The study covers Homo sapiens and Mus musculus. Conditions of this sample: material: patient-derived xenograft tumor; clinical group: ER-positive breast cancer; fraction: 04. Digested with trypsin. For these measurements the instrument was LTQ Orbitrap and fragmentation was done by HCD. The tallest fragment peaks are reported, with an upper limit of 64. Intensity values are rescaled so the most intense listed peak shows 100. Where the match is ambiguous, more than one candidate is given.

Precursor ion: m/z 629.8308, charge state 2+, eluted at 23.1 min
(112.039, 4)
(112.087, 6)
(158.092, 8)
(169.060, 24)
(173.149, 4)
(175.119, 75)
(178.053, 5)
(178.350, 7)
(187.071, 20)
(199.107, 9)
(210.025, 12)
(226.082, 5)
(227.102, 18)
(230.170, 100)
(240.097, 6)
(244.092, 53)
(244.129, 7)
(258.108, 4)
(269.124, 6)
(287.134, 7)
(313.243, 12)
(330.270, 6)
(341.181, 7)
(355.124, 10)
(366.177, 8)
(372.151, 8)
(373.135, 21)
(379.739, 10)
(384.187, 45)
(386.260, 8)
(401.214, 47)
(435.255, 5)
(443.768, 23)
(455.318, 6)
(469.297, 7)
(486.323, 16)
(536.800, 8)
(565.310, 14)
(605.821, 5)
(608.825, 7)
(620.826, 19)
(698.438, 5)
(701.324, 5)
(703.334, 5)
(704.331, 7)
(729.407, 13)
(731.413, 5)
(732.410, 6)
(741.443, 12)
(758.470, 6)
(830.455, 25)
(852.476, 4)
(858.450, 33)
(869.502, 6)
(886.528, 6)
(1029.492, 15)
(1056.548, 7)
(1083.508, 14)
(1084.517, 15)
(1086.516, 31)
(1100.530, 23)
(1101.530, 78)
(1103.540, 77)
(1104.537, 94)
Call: [Acetyl]-SGGEQK[TMT6plex]PER
Certainty: 99%
Next best: none in contention
PTMs: acetylation on the N-terminus and a TMT 6/10/11-plex tag on K6; Formula: C49[13C]4H88N15[15N]O19; Calculated monoisotopic mass: 1257.6516 Da; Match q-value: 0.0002; Protein: FGGY carbohydrate kinase domain-containing protein (FGGY, Q96C11)
Matched peaks: 175.119 (y1), 401.214 (y3), 758.470 (y4), 379.739 (y4^2), 886.528 (y5), 443.768 (y5^2), 536.800 (y7^2), 565.310 (y8^2), 187.071 (b2), 244.092 (b3), 373.135 (b4), 858.450 (b6), 158.092 (y1-NH3), 287.134 (y2-NH3), 384.187 (y3-NH3), 741.443 (y4-NH3), 869.502 (y5-NH3), 435.255 (y5-NH3^2), 169.060 (b2-H2O), 226.082 (b3-H2O), 355.124 (b4-H2O), 830.455 (a6), 620.826 (precursor-H2O^2), 372.151 (internal-GGEQ), 112.087 (immonium R-NH3), 230.170 (intact tag)